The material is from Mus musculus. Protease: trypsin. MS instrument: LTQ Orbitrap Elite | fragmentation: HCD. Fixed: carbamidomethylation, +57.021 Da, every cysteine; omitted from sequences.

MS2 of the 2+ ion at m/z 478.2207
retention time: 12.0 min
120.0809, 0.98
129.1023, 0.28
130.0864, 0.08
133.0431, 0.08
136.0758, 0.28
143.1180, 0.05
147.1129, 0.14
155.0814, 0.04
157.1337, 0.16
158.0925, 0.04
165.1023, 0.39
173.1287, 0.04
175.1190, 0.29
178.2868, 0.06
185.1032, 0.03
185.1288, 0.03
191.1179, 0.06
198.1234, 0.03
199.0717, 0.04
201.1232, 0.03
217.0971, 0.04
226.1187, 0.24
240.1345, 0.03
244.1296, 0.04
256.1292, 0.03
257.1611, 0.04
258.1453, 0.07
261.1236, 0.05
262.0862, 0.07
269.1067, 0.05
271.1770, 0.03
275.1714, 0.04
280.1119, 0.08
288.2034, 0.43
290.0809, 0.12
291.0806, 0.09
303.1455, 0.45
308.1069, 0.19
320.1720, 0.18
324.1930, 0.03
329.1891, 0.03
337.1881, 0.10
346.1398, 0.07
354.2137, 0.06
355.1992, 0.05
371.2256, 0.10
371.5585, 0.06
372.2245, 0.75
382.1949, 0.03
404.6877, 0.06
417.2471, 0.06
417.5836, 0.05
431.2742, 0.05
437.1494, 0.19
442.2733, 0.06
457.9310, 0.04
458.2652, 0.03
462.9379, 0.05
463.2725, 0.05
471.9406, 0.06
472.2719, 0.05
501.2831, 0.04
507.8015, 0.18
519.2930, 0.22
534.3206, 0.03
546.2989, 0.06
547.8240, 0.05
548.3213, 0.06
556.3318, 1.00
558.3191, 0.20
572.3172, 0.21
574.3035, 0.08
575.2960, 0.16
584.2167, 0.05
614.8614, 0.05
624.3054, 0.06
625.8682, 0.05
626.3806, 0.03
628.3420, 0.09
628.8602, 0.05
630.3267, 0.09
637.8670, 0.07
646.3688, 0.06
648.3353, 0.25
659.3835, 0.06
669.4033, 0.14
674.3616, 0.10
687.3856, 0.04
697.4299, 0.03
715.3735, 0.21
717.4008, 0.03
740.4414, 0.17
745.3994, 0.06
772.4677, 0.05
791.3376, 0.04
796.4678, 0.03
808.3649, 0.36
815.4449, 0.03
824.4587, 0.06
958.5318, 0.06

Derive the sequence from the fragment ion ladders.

Neutral precursor mass: 954.427 Da, from m/z 478.2207 at charge 2+.

Series: y; read from: C-terminus; start: water plus a proton (19.018):
y1 147.1129: +128.0951 = K
y2 275.1714: +128.0585 = Q
y3 372.2245: +97.0531 = P
y4 519.2930: +147.0685 = F
y5 648.3353: +129.0423 = E
y6 808.3649: +160.0296 = C(+57.02)
From the final y ion to the full peptide (MH+): 147.07 = F

b ladder (N-terminus first), start = proton (1.007):
b2 308.1069: +307.0996 = a gap consistent with C(+57.02) + F
b3 437.1494: +129.0425 = E
b4 584.2167: +147.0673 = F
From the last b ion to the whole peptide (MH+, less water): 353.21 = an unread stretch

The matching sequence is FCEFPQK, which has a calculated mass of 954.427 Da.

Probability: 99%
Labelled peaks: 120.0809 -> immonium F, 129.1023 -> y1-H2O, 130.0864 -> y1-NH3, 133.0431 -> immonium C(cam), 147.1129 -> y1, 257.1611 -> y2-H2O, 258.1453 -> y2-NH3, 275.1714 -> y2, 280.1119 -> a2, 308.1069 -> b2, 354.2137 -> y3-H2O, 355.1992 -> y3-NH3, 372.2245 -> y3, 404.6877 -> y6++, 437.1494 -> b3, 501.2831 -> y4-H2O, 519.2930 -> y4, 584.2167 -> b4, 630.3267 -> y5-H2O, 648.3353 -> y5, 791.3376 -> y6-NH3, 808.3649 -> y6
Probably mixed in: YRPGTVALREIR, 3+, precursor 477.61. Ions: 175.1190 -> y1, 288.2034 -> y2, 320.1720 -> b2, 417.2471 -> y3, 575.2960 -> b5, 674.3616 -> b6, 745.3994 -> b7